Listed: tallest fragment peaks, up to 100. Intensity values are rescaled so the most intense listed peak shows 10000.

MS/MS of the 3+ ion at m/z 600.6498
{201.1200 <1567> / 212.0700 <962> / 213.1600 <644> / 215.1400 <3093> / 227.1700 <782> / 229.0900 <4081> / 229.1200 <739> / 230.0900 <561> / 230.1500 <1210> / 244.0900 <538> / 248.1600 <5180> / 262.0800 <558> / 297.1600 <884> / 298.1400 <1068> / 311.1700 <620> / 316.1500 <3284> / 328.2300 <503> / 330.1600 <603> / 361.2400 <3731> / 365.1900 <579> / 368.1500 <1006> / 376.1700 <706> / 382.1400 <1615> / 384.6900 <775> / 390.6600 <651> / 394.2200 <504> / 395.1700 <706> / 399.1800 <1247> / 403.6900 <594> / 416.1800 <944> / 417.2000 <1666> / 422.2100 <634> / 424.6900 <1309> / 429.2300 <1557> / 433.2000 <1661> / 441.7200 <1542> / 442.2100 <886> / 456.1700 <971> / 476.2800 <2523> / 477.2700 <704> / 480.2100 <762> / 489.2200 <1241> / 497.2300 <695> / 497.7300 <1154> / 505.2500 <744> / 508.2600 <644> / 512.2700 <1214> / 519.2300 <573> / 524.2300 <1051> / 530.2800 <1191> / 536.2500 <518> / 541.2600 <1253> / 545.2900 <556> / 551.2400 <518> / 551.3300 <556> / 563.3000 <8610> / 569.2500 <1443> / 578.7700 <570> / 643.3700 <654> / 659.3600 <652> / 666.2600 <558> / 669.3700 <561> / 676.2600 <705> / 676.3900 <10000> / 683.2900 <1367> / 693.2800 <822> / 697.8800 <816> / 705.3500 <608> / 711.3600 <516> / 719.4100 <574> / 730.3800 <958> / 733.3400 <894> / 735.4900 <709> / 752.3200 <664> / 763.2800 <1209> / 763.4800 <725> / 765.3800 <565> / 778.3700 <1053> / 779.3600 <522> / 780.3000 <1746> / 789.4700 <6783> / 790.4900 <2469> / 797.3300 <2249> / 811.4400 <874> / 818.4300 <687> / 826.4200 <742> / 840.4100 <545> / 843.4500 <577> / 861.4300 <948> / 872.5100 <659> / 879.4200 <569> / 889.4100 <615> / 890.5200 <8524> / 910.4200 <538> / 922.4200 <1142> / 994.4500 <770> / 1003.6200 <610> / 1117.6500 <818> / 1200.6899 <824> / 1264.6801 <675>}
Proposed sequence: NGGLGHM(ox)NITLLSDLTK - 0.99
Modified residues: oxidation on M7 | Molecular formula: C76H130N22O26S | Matched intensity: 58% | Cleavages seen: 12 of 16 | From protein: Thioredoxin-dependent peroxide reductase, mitochondrial (Prdx3, Q9Z0V6) | Precursor neutral mass: 1798.928 Da | Stretches of unproven order: L4-H6, T16-K17
Peaks accounted for: 212.0700 [b3-NH3] | 215.1400 [IT internal] | 229.0900 [b3] | 229.1200 [DL internal] | 230.1500 [y2-H2O] | 248.1600 [y2] | 298.1400 [LSD-H2O internal] | 316.1500 [LSD internal] | 361.2400 [y3] | 365.1900 [GLGH internal] | 390.6600 [b8-NH3 2+] | 417.2000 [SDLT internal] | 476.2800 [y4] | 497.2300 [b10-H2O 2+] | 497.7300 [b10-NH3 2+] | 508.2600 [a6] | 519.2300 [b6-NH3] | 536.2500 [b6] | 545.2900 [y5-H2O] | 563.3000 [y5] | 659.3600 [y6-NH3] | 666.2600 [b7-NH3] | 676.3900 [y6] | 683.2900 [b7] | 733.3400 [b8-CH4SO] | 780.3000 [b8-NH3] | 789.4700 [y7] | 797.3300 [b8] | 843.4500 [y16 2+] | 872.5100 [y8-H2O] | 890.5200 [y8] | 910.4200 [b9] | 994.4500 [b10-NH3] | 1003.6200 [y9] | 1117.6500 [y10] | 1264.6801 [y11]

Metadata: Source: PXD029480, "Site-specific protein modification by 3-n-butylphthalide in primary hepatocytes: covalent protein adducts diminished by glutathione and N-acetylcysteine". Source organism: Rattus norvegicus. Proteins were cut into peptides with trypsin. The instrument in this experiment was Q Exactive HF-X.